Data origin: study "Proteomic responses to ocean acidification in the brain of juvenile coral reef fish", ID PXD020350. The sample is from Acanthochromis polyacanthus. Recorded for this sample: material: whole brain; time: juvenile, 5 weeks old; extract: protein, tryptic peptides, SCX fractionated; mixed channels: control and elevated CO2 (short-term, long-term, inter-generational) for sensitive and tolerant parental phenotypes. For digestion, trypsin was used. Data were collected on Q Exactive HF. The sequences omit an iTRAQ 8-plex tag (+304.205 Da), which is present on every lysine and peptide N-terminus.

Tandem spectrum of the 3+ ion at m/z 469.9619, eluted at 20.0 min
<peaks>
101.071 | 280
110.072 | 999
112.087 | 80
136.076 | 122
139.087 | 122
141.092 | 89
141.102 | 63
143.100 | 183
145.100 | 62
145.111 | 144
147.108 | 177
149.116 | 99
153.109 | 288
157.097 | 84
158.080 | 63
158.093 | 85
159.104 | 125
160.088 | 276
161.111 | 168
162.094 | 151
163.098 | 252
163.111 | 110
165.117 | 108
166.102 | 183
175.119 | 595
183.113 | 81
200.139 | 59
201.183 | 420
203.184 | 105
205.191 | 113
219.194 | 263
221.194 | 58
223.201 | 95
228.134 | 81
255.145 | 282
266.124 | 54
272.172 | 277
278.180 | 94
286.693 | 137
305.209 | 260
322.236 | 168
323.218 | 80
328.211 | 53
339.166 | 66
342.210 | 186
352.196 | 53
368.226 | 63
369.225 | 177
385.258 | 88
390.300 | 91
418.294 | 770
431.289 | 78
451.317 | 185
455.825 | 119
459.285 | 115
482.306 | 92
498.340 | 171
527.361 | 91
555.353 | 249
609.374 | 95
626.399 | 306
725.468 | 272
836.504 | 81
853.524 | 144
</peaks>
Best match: LHQVQLLPR
Reliability: high
Other contenders: none close
Mods: only the fixed ones
Theoretical neutral mass: 1406.8665 Da
Precursor error: -1.8 ppm
Bonds covered: 8 of 8
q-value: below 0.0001
Protein match: Eukaryotic translation initiation factor 5 (A0A3Q1EIR4)
Species: Acanthochromis polyacanthus
Stretches of unproven order: none
Ion assignments:
imm Q 101.071
imm H 110.072
imm R-NH3 112.087
y1-NH3 158.093
y1 175.119
internal QV-CO 200.139
internal QV 228.134
y2-NH3 255.145
internal HQ 266.124
y2 272.172
b2(2+) 278.180
b3(2+) 342.210
y3-NH3 368.226
y3 385.258
a1 390.300
b1 418.294
y4 498.340
a2 527.361
b2 555.353
y5-NH3 609.374
y5 626.399
y6 725.468
y7-NH3 836.504
y7 853.524